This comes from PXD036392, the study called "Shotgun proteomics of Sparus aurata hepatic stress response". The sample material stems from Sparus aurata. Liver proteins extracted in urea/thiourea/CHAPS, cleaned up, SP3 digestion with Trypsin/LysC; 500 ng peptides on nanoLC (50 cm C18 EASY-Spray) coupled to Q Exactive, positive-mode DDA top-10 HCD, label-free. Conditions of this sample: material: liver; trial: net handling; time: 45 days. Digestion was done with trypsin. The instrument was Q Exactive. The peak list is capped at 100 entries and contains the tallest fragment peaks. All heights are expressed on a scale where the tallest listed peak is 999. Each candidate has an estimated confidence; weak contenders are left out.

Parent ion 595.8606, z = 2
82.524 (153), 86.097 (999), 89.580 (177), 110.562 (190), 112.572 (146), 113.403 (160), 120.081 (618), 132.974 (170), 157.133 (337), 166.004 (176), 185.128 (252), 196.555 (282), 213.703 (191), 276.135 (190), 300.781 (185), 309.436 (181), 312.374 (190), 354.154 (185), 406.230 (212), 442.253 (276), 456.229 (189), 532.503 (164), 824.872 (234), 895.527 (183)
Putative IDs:
1. LALFQIVTASK, probability 60%
Precursor neutral mass: 1189.707 Da
Interpreted peaks: imm(L/I) 86.097, imm(F) 120.081, a2+ 157.133, b2+ 185.128, y4+ 406.230, int FQ 276.135